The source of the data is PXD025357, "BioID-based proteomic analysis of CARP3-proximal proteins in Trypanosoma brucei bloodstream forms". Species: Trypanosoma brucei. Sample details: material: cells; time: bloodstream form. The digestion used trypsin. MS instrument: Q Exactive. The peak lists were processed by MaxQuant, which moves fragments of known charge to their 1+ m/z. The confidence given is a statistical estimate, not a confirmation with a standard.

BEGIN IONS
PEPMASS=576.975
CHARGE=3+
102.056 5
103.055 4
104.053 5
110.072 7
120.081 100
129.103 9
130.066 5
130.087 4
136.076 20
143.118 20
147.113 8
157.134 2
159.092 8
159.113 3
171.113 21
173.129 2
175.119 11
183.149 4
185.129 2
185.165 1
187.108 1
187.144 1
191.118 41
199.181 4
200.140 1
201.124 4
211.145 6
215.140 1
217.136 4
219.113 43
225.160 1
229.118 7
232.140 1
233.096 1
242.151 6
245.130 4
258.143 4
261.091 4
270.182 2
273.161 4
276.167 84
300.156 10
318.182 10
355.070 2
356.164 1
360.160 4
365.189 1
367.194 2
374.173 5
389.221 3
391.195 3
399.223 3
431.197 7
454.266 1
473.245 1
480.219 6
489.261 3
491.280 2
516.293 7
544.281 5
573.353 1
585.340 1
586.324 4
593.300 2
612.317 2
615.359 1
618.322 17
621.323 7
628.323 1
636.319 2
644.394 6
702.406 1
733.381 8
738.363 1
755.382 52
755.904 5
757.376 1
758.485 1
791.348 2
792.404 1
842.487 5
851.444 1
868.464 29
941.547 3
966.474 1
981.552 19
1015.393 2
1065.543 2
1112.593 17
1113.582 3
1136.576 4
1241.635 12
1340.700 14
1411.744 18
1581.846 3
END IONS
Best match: FAVAVEMLLHNIDTR, 99%
Modified residues: none | Elemental formula: C77H125N21O22S | Monoisotopic mass: 1727.9029 Da | Bond coverage: 13 of 14 | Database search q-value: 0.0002 | Source protein: Uncharacterized protein (Tb10.61.3130, Q388M0) | Location: 280-294 | Protein's organism: Trypanosoma brucei | Observed mass: 1727.903 Da | Order not shown by the fragments: N11-I12
Peak labels: 175.119 = y1; 276.167 = y2; 391.195 = y3; 618.322 = y5; 755.382 = y6; 868.464 = y7; 981.552 = y8; 491.280 = y8^2+; 1112.593 = y9; 1241.635 = y10; 621.323 = y10^2+; 1340.700 = y11; 1411.744 = y12; 755.904 = y13^2+; 1581.846 = y14; 219.113 = b2; 318.182 = b3; 389.221 = b4; 738.363 = y6-NH3; 851.444 = y7-NH3; 612.317 = y10-H2O^2+; 191.118 = a2; 143.118 = internal AV-CO; 171.113 = internal AV; 201.124 = internal VE-CO; 217.136 = internal ML-CO; 229.118 = internal VE; 233.096 = internal EM-CO; 242.151 = internal AVA; 245.130 = internal ML; 261.091 = internal EM; 270.182 = internal VAV; 300.156 = internal AVE; 356.164 = internal EML-H2O; 360.160 = internal VEM; 374.173 = internal EML; 399.223 = internal VAVE; 431.197 = internal AVEM; 473.245 = internal VEML; 480.219 = internal HNID; 102.056 = imm E; 104.053 = imm M; 110.072 = imm H; 120.081 = imm F